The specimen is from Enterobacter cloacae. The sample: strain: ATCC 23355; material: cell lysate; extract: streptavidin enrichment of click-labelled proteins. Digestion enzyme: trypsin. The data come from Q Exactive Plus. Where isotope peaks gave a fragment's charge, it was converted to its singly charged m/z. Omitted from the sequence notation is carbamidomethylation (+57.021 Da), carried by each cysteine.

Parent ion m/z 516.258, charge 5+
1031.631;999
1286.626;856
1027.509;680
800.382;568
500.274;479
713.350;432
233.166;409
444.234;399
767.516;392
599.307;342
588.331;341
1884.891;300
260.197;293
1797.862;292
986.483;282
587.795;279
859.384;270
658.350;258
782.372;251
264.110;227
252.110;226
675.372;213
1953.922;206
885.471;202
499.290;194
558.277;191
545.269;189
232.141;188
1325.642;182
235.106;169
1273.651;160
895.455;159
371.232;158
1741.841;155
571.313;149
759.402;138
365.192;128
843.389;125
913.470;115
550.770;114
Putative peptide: HNLPHNSLNFVFHGGSGSSAQEIK [98%]
Modifications: none
Explained intensity: 65%
Measured neutral mass: 2576.254 Da
Peak labels: 252.11 [b2], 260.20 [y2], 365.19 [b3], 371.23 [y3-H2O], 444.23 [b4-H2O], 499.29 [y4-H2O], 500.27 [y4-NH3], 571.31 [y5-NH3], 587.80 [b10++], 588.33 [y5], 599.31 [b5], 658.35 [y6-NH3], 675.37 [y6], 713.35 [b6], 782.37 [b7-H2O], 800.38 [b7], 885.47 [a8], 895.46 [b8-H2O], 913.47 [b8], 1027.51 [b9], 1273.65 [b11], 1286.63 [y13-H2O], 1741.84 [b16-NH3], 1797.86 [b17-H2O], 1884.89 [b18-H2O]